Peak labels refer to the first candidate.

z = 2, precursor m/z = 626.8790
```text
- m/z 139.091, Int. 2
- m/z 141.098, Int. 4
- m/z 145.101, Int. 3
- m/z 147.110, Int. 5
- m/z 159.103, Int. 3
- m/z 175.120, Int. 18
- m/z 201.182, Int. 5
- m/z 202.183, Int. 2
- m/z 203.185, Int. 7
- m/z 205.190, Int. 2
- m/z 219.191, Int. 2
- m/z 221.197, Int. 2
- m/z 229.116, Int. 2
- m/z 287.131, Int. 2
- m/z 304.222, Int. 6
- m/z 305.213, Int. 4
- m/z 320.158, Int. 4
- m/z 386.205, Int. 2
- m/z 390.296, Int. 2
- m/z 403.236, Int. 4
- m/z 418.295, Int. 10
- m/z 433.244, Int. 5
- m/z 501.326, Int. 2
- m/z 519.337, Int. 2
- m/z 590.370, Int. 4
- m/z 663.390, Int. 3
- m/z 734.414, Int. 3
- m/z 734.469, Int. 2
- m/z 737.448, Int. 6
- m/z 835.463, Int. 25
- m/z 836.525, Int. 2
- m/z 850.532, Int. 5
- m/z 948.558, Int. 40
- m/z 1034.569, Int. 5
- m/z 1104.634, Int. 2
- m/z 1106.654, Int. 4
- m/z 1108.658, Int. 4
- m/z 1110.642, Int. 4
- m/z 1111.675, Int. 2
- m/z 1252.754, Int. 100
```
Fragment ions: y_1 = 175.120, y_3 = 403.236, y_5 = 663.390, y_6 = 734.414, y_7 = 835.463, b_1 = 418.295, b_2 = 519.337, b_3 = 590.370, b_4 = 737.448, b_5 = 850.532, y_2-NH3 = 287.131, y_3-NH3 = 386.205, b_2-H2O = 501.326, a_1 = 390.296, precursor = 1252.754, internal-TAF = 320.158, internal-TAFI = 433.244, intact tag = 305.213
Suggested sequence: [+304.2054]-ITAFIVER (confident)
Modifications: an iTRAQ 8-plex tag on the N-terminus | Calculated mass: 1251.7494 Da | Precursor mass error: -4.7 ppm | Explained intensity: 65% | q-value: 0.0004 | Protein match: Complex I assembly factor ACAD9, mitochondrial (ACAD9, Q9H845) | Location: 242-249

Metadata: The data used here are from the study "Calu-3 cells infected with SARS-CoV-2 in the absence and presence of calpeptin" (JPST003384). The sample was taken from Homo sapiens. Recorded for this sample: strain: Calu-3; material: cells. Protease for the digest: trypsin. The spectra were recorded on TripleTOF 5600.